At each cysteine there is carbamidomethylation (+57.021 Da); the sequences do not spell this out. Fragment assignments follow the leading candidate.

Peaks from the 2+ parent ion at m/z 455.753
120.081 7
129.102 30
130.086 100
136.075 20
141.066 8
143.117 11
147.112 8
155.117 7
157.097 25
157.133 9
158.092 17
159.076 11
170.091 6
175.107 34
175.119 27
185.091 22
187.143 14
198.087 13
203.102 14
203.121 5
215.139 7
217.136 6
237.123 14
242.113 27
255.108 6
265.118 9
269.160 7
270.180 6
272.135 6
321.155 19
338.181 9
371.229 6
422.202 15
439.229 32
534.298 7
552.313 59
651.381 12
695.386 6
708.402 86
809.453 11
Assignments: 175.12 [y1 +R]; 338.18 [y2 +Y]; 439.23 [y3 +T]; 552.31 [y4 +L]; 651.38 [y5 +V]; 708.40 [y6 +G]; 809.45 [y7 +T]; 203.10 [b2 +TT]; 158.09 [y1-NH3]; 321.16 [y2-NH3]; 422.20 [y3-NH3]; 534.30 [y4-H2O]; 185.09 [b2-H2O]; 242.11 [b3-H2O]; 175.11 [a2]; 129.10 [int. GV-CO]; 141.07 [int. TG-H2O]; 157.10 [int. GV]; 159.08 [int. TG]; 187.14 [int. LT-CO]; 215.14 [int. LT]; 237.12 [int. TY-CO]; 265.12 [int. TY]; 270.18 [int. GVL]; 371.23 [int. TGVL]; 136.08 [Imm-Y]
Assignment: TTGVLTYR 99%
Mods: none | Formula: C40H67N11O13 | Intensity explained: 73% | Cleavages seen: 7 of 7

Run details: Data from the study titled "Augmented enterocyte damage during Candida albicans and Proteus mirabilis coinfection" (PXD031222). Species in the dataset: Candida albicans and Proteus mirabilis HI4320. The proteins underwent trypsin digestion. The experiment used Q Exactive HF as its mass spectrometer.